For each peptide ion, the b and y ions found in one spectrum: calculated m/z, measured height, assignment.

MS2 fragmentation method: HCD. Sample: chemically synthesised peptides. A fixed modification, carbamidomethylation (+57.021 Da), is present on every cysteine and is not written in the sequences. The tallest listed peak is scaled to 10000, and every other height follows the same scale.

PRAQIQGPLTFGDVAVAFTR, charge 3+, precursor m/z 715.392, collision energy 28
1183.6106(2272) "y11"
1082.5629(4041) "y10"
1062.6055(764) "b10"
961.5578(2036) "b9"
935.4945(10000) "y9"
878.4730(2876) "y8"
776.4175(842) "b15^2+"
763.4461(2866) "y7"
751.4210(2747) "b7"
740.8990(966) "b14^2+"
697.3774(1329) "y13^2+"
694.3995(3767) "b6"
664.3777(7007) "y6"
633.8513(898) "b12^2+"
605.3406(1066) "b11^2+"
593.3406(4028) "y5"
566.3409(1116) "b5"
531.8063(2668) "b10^2+"
494.2722(3076) "y4"
481.2825(1641) "b9^2+"
424.7405(1920) "b8^2+"
423.2350(1154) "y3"
376.2141(556) "b7^2+"
276.1666(487) "y2"
175.1190(1727) "y1"

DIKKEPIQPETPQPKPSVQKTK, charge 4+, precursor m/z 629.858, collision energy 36
1237.7263(968) "y11"
1012.6149(3721) "y9"
952.5462(1257) "b8"
952.0360(353) "y17^2+"
915.5622(343) "y8"
846.9676(166) "y15^2+"
824.4876(1036) "b7"
787.4672(8623) "y7"
782.9383(10000) "y14^2+"
763.4373(634) "y20^3+"
752.9039(306) "b13^2+"
734.4119(1190) "y13^2+"
720.7390(230) "y19^3+"
714.3915(306) "b19^3+"
711.4036(434) "b6"
690.4145(723) "y6"
688.8746(300) "b12^2+"
669.8906(3289) "y12^2+"
640.3483(1487) "b11^2+"
619.3668(4141) "y11^2+"
614.3508(2859) "b5"
603.3824(520) "y5"
589.8244(598) "b10^2+"
570.8404(142) "y10^2+"
522.2946(1907) "y14^3+"
506.8111(1057) "y9^2+"
504.3140(986) "y4"
485.3082(667) "b4"
476.7767(999) "b8^2+"
458.2847(141) "y8^2+"
412.7475(974) "b7^2+"
394.2372(1127) "y7^2+"
376.2554(1760) "y3"
357.2133(272) "b3"
356.2054(1108) "b6^2+"
307.6790(228) "b5^2+"
248.1605(3223) "y2"
229.1183(1586) "b2"
147.1128(1394) "y1"

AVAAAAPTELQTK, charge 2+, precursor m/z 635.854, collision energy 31
1100.5946(2075) "y11"
1029.5575(1517) "y10"
958.5204(3176) "y9"
887.4833(3958) "y8"
816.4462(10000) "y7"
782.4043(98) "b9"
719.3934(461) "y6"
618.3457(435) "y5"
600.3351(94) "y12^2+"
515.2824(16) "y10^2+"
489.3031(991) "y4"
455.2613(749) "b6"
444.2453(394) "y8^2+"
408.7267(1697) "y7^2+"
384.2242(2402) "b5"
376.2191(781) "y3"
360.2003(25) "y6^2+"
313.1870(2463) "b4"
248.1605(344) "y2"
242.1499(4382) "b3"
171.1128(3599) "b2"
147.1128(155) "y1"

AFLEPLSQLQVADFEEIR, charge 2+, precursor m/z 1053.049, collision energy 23
1644.8591(1209) "y14"
1434.7223(804) "y12"
1347.6903(706) "y11"
1297.7151(605) "b12"
1226.6780(1287) "b11"
1219.6317(1501) "y10"
1127.6095(762) "b10"
1106.5476(1755) "y9"
999.5510(1251) "b9"
978.4891(1797) "y8"
943.9965(915) "y16^2+"
887.4545(1891) "y15^2+"
886.4669(1008) "b8"
879.4207(2922) "y7"
822.9332(10000) "y14^2+"
808.3835(1530) "y6"
758.4083(876) "b7"
693.3566(901) "y5"
671.3763(1234) "b6"
558.2922(284) "b5"
546.2882(590) "y4"
461.2395(2305) "b4"
417.2456(591) "y3"
332.1969(1332) "b3"
288.2030(501) "y2"
219.1128(602) "b2"
175.1190(682) "y1"